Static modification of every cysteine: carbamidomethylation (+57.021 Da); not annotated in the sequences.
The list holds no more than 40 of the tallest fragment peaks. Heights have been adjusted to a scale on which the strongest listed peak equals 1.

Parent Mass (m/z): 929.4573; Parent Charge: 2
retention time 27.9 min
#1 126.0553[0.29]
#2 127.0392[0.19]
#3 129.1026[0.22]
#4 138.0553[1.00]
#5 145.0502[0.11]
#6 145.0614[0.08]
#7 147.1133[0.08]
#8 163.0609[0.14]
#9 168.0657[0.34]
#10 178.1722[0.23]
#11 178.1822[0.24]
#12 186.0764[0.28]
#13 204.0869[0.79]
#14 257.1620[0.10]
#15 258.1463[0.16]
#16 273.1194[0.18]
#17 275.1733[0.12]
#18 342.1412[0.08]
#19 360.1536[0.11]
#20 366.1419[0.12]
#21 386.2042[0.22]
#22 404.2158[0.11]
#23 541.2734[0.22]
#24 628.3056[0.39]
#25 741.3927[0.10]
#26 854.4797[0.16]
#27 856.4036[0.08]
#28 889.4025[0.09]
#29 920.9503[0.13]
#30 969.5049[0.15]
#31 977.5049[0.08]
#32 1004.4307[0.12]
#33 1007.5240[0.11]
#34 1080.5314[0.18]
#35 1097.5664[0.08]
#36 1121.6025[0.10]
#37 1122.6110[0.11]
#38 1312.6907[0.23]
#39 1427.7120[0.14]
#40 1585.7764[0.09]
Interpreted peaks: 147.1133: y1 +K | 275.1733: y2 +Q | 404.2158: y3 +E | 541.2734: y4 +H | 628.3056: y5 +S | 741.3927: y6 +L | 854.4797: y7 +L | 969.5049: y8 +D | 1097.5664: y9 +Q | 1312.6907: y11 +SK | 1427.7120: y12 +D | 1585.7764: y14 +SA | 145.0614: b2 +SG | 273.1194: b3 +Q | 360.1536: b4 +S | 889.4025: b9 | 1004.4307: b10 +D | 856.4036: b16^2 | 129.1026: y1-18 | 257.1620: y2-18 | 258.1463: y2-17 | 386.2042: y3-18 | 1080.5314: y9-17 | 342.1412: b4-18 | 920.9503: parent-17^2
Ranking: {"SGQSADSKQDLLSHEQK": "confident, 99%"}
Modified residues: none
Elemental formula: C75H124N24O31
Calculated monoisotopic mass: 1856.8864 Da
Explained intensity: 47%
Protein match: Semenogelin-2 (SEMG2, Q02383)
Protein positions: 527-543
Species: Homo sapiens
Order not fixed by the main ion series: S1-G2, S7-K8

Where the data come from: Experimental condition: organism: Mus musculus; material: brain; treatment: hexosaminidase. Digestion was done with trypsin. Instrument = Orbitrap Fusion Lumos; fragmentation = HCD.